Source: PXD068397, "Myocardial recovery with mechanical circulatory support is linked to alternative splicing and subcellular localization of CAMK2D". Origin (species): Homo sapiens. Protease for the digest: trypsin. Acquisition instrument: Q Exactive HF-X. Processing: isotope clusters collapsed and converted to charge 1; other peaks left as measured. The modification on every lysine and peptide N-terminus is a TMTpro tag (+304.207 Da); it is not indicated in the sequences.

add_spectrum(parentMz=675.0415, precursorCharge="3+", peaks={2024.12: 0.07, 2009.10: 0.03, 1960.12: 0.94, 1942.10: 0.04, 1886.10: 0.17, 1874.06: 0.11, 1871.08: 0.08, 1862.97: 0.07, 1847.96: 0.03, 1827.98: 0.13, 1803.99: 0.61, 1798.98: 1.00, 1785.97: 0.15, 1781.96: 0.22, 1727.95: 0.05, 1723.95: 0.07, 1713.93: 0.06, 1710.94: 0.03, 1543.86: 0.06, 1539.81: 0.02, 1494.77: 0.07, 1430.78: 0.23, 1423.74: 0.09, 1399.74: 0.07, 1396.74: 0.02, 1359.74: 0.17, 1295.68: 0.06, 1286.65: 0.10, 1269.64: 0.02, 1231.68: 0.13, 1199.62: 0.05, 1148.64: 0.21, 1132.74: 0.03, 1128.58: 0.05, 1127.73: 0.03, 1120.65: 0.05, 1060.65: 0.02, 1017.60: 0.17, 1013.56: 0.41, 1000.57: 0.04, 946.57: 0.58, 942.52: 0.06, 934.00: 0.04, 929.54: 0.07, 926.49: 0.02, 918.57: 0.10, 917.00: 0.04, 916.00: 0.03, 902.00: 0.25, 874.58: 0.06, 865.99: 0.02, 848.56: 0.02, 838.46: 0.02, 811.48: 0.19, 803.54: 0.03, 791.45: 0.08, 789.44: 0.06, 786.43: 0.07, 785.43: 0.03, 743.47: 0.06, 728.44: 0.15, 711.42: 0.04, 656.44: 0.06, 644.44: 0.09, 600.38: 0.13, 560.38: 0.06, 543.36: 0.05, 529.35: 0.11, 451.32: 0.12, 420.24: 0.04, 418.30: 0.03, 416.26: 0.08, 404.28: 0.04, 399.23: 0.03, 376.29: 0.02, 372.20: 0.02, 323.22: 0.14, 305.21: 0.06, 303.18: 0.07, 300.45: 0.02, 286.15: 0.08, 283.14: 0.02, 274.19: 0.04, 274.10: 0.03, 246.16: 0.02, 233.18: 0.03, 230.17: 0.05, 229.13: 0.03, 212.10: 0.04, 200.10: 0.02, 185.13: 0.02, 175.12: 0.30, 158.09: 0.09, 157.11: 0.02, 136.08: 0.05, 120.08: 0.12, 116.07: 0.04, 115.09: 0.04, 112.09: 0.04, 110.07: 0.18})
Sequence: VRISADAMM(ox)QALLGAR 0.90; or VRISADAM(ox)MQALLGAR 0.05
Formula: C79[13C]7H152N24[15N]2O25S2
Error: -0.6 ppm
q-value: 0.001
Taxon: Homo sapiens
Neutral mass: 2022.103 Da
Order not fixed by the main ion series: I3-D6
Assigned peaks under the best match: 112.09 imm R-NH3, 157.11 y1-H2O, 158.09 y1-NH3, 175.12 y1, 229.13 y2-NH3, 246.16 y2, 274.10 internal-SAD, 286.15 y3-NH3, 303.18 y3, 305.21 whole tag, 376.29 a1, 399.23 y4-NH3, 404.28 b1, 416.26 y4, 529.35 y5, 543.36 b2-NH3, 560.38 b2, 600.38 y6, 656.44 b3-NH3, 711.42 y7-NH3, 728.44 y7, 743.47 b4-NH3, 811.48 y8-CH4SO, 916.00 b15-H2O++, 918.57 a6, 929.54 b6-NH3, 942.52 y9-CH4SO, 946.57 b6, 1000.57 b7-NH3, 1013.56 y10-CH4SO, 1017.60 b7, 1120.65 a8, 1128.58 y11-CH4SO, 1148.64 b8, 1199.62 y12-CH4SO, 1231.68 b9-CH4SO, 1286.65 y13-CH4SO, 1295.68 b9, 1359.74 b10-CH4SO, 1399.74 y14-CH4SO, 1423.74 b10, 1430.78 b11-CH4SO, 1494.77 b11, 1543.86 b12-CH4SO